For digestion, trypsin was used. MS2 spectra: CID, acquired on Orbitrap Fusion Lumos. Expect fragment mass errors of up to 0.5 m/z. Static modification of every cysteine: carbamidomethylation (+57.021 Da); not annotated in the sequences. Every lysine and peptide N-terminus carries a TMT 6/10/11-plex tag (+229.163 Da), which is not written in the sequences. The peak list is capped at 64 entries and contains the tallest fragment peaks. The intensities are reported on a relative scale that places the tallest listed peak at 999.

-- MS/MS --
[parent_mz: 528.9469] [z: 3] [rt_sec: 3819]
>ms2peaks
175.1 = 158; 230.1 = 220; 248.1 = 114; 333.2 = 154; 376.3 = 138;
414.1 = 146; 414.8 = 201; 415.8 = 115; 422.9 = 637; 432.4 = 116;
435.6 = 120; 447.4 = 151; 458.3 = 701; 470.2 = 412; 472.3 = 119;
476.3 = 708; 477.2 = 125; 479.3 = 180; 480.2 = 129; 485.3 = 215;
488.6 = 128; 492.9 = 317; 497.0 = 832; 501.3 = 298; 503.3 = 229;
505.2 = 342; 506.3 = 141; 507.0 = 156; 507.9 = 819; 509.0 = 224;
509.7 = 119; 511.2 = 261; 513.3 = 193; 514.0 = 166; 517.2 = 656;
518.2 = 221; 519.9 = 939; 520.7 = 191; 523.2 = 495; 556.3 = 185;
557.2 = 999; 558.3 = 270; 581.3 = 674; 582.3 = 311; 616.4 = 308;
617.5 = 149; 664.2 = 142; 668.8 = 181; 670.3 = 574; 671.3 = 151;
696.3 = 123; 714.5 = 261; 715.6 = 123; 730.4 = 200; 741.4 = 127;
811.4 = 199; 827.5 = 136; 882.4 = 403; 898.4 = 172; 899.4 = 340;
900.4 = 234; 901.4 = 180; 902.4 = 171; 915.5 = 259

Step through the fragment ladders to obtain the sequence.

Precursor m/z 528.9469, charge 3+, neutral mass 1583.819 Da.

y series read C-terminus first; origin at water plus a proton (19.018):
y1 175.1: +156.1 = R
y3 333.2: +158.1 = a gap (could be A + S, or G + T, in either order)
y4 470.2: +137.0 = H
y5 557.2: +87.0 = S
y6 670.3: +113.1 = L/I
y7 741.4: +71.1 = A
Delta mass, final y ion to intact peptide (MH+): 843.4 = an unread stretch

For the b series, read from the N-terminus and start from a proton (1.007):
b ion 503.3: +502.3 = a gap (could be C(+57.02) + L/I, or S + W, after taking off the terminal +229.16, in either order)
b ion 616.4: +113.1 = L/I
b ion 730.4: +114.0 = N
b ion 915.5: +185.1 = a gap (could be A + N, or G + Q, in either order)

Joining the ladders at b 730.4 and y 741.4: 114.0 = N

These steps get as far as <502.3>LNNALSH<158.1>R, leaving the gaps open. L = Leu or Ile.

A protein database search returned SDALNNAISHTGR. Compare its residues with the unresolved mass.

(tmt)-SDA weighs 502.259, for the gap of 502.3.
TG weighs 158.069, for the gap of 158.1.
The whole peptide comes to 1583.822 Da, against 1583.819 measured.

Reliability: almost certain, 99%
Peak labels: 175.1: y1; 333.2: y3; 422.9: b6^2+; 458.3: b7^2+; 470.2: y4; 485.3: y9^2+ or b3-H2O; 503.3: b3; 523.2: prec-H2O^3+; 557.2: y5; 616.4: b4; 617.5: b4 M+1; 670.3: y6; 671.3: y6 M+1; 730.4: b5; 741.4: y7; 915.5: b7